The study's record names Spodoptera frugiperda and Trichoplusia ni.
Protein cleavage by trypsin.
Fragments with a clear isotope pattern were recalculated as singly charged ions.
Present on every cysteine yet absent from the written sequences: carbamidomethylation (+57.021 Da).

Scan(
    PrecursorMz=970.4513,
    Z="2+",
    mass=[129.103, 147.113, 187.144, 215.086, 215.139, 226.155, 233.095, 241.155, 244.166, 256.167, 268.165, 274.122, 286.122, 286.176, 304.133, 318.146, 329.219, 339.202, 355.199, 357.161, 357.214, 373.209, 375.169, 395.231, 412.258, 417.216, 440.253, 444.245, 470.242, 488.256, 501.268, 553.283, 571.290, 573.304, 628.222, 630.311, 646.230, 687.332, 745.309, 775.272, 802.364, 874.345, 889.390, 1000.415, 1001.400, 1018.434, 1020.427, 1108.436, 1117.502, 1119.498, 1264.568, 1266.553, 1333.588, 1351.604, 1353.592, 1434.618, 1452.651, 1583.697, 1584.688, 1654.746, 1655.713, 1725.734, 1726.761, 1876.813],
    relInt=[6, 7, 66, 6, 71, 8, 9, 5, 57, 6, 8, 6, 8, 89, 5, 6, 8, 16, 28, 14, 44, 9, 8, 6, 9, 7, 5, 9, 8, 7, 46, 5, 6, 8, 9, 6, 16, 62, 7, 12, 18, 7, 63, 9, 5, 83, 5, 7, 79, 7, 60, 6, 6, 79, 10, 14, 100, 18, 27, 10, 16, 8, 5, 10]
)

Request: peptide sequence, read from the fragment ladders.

The precursor ion at m/z 970.4513 carries charge 2+, so its neutral mass is 1938.888 Da.

Reading the y ions from the C-terminus, with water plus a proton (19.018) as the start:
y1 147.113: +128.095 = K
y2 244.166: +97.053 = P
y3 373.209: +129.043 = E
y4 444.245: +71.036 = A
y5 501.268: +57.023 = G
y6 630.311: +129.043 = E
y7 687.332: +57.021 = G
y8 802.364: +115.032 = D
y9 889.390: +87.026 = S
y10 1018.434: +129.044 = E
y11 1117.502: +99.068 = V
y12 1264.568: +147.066 = F
y13 1351.604: +87.036 = S
y14 1452.651: +101.047 = T
y15 1583.697: +131.046 = M
From the last y ion to the whole peptide (MH+): 356.20 = an unassigned stretch

b series | from N-terminus | start H+ (1.007):
b2 215.139: +214.132 = a gap, perhaps L/I + T
b3 286.176: +71.037 = A
b4 357.214: +71.038 = A
b5 488.256: +131.042 = M

Partial sequence: (214.132 Da)AAMTSFVESDGEGAEPK.

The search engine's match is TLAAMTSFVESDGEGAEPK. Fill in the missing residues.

TL accounts for the 214.132 gap (calc. 214.132).
The peptide's calculated mass is 1938.888 Da.

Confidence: 99%
Peak assignments:
- y14, 1452.65
- b3, 286.18
- y10, 1018.43
- y13, 1351.60
- y11, 1117.50
- b2, 215.14
- a2, 187.14
- y9, 889.39
- y7, 687.33
- y12, 1264.57
- y2, 244.17
- y5, 501.27
- b4, 357.21
- y3-H2O, 355.20
- y15 isotope, 1584.69
- y8, 802.36
- y15, 1583.70
- b4-H2O, 339.20
- y3, 373.21
- y4, 444.25
- y10-H2O, 1000.42
- int MT, 233.10
- int AAMT, 375.17
- b3-H2O, 268.17
- a4, 329.22
- y2-H2O, 226.16
- int AMT-H2O, 286.12
- b5-H2O, 470.24
- y1, 147.11
- b5, 488.26
- y13-H2O, 1333.59
- int LAA, 256.17
- b6-H2O, 571.29
- y6, 630.31
- int AAM, 274.12
- y1-H2O, 129.10
- int MT-H2O, 215.09
- int AMT, 304.13
- y10-NH3, 1001.40